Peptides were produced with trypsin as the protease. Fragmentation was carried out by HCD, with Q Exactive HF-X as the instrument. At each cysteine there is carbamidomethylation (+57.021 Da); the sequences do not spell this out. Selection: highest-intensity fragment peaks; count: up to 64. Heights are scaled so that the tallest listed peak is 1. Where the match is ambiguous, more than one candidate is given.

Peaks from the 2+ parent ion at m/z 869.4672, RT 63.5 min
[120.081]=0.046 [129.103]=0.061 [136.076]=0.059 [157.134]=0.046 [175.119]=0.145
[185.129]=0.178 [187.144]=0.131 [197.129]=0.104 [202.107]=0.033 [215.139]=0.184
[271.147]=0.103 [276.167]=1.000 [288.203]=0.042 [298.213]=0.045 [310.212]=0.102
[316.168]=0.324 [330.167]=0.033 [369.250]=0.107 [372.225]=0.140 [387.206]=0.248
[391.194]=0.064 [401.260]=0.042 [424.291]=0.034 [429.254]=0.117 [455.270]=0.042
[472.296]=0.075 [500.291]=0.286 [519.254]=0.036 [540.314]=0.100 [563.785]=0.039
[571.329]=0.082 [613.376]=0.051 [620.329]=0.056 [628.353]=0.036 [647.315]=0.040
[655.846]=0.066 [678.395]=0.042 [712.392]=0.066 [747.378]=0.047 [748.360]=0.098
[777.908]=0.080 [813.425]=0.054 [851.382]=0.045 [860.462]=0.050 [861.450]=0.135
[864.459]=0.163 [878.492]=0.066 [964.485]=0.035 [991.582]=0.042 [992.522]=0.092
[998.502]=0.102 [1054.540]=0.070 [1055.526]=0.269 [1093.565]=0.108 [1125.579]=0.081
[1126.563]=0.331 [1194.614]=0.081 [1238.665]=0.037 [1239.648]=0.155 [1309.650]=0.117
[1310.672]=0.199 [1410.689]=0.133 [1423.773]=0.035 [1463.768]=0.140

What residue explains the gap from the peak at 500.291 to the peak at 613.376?
Subtraction gives 113.085, which matches the residue mass of leucine or isoleucine (L/I) (113.084).

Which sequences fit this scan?
IAMLAIAGHLTQQNTR (90%)

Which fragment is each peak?
y1 175.119; y2 276.167; y6 747.378; y7 860.462; y9 1054.540; y10 1125.579; y11 1238.665; b2 185.129; b3 316.168; b4 429.254; b5 500.291; b6 613.376; b9 878.492; b10 991.582; a2 157.134; a4 401.260; a5 472.296; LAI internal 298.213; LAIA internal 369.250; AMLA internal 387.206